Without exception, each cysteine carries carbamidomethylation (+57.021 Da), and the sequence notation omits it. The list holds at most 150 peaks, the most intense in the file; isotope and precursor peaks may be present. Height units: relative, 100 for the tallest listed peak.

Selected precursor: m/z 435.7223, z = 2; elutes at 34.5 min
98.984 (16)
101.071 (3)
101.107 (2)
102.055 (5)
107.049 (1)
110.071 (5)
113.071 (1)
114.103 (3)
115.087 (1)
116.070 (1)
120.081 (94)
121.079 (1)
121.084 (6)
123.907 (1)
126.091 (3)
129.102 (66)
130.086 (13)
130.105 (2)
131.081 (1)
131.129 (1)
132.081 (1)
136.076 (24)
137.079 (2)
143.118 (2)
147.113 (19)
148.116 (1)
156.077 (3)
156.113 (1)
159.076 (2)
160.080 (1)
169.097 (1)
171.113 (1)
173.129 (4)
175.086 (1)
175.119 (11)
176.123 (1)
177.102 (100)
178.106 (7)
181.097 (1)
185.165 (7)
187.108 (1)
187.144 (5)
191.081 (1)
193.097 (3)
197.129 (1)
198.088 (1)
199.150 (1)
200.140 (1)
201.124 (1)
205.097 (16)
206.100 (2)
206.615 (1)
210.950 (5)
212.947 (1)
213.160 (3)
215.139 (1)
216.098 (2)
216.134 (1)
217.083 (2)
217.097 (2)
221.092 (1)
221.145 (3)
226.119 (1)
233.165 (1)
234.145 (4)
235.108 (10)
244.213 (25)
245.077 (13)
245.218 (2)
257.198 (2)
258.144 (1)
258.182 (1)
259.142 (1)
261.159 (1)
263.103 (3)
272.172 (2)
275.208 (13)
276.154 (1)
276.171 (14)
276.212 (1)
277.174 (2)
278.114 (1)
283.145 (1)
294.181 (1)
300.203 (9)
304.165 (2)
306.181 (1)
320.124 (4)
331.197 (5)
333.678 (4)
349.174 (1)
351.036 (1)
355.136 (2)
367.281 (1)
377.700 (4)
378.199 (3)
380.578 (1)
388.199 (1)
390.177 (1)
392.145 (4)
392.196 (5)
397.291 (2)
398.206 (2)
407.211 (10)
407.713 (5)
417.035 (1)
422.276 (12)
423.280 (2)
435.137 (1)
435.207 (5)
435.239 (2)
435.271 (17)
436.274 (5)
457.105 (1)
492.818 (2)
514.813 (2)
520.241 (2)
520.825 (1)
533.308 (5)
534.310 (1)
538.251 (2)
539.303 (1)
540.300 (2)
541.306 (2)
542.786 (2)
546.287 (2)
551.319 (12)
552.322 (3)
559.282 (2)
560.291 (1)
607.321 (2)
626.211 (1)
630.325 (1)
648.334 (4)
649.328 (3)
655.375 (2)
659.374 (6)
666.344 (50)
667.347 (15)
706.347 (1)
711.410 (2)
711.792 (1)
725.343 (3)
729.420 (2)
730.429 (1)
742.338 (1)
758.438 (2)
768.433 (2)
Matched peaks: 147.113 y1 +K, 275.208 y2 +K, 422.276 y3 +F, 551.319 y4 +E, 666.344 y5 +D, 333.678 y5++, 407.211 y6++ +F, 205.097 b2 +GF, 320.124 b3 +D, 129.102 y1-H2O, 130.086 y1-NH3, 257.198 y2-H2O, 258.182 y2-NH3, 533.308 y4-H2O, 648.334 y5-H2O, 398.206 y6-H2O++, 177.102 a2, 217.083 int. DE-CO, 235.108 int. FD-CO, 245.077 int. DE, 263.103 int. FD, 276.171 int. FK, 392.145 int. FDE, 520.241 int. DEFK, 101.107 imm. K, 102.055 imm. E, 120.081 imm. F, 121.084 imm. F isotope, 130.105 y1-H2O isotope, 148.116 y1 isotope, 178.106 a2 isotope, 206.100 b2 isotope, 276.212 y2 isotope, 277.174 int. FK isotope, 407.713 y6++ isotope, 423.280 y3 isotope, 534.310 y4-H2O isotope, 552.322 y4 isotope, 667.347 y5 isotope
Sequences that fit:
1. GFDEFKK (99%)
Modified residues: none; Error: +2.0 ppm; Explained intensity: 63%; Backbone bonds with an ion: 6 of 6; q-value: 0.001; Protein match: 4-alpha-glucanotransferase (EHI_148560, C4LT26); Location: 376-382; Protein's organism: Entamoeba histolytica; Observed mass: 869.430 Da

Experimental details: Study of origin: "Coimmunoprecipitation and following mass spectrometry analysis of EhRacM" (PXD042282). Sample from Entamoeba histolytica HM-1:IMSS. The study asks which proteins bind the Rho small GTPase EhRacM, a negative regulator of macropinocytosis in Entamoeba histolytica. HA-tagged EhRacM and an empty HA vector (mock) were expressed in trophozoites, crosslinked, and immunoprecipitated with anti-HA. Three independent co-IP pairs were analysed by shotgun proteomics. Experimental condition: strain: HM-1:IMSS; material: trophozoites; genotype: HA-EhRacM overexpression; treatment: DSP crosslinking; medium: BIS medium; extract: anti-HA co-immunoprecipitation eluate. Digested with trypsin. The mass spectrometer was Orbitrap Fusion Lumos.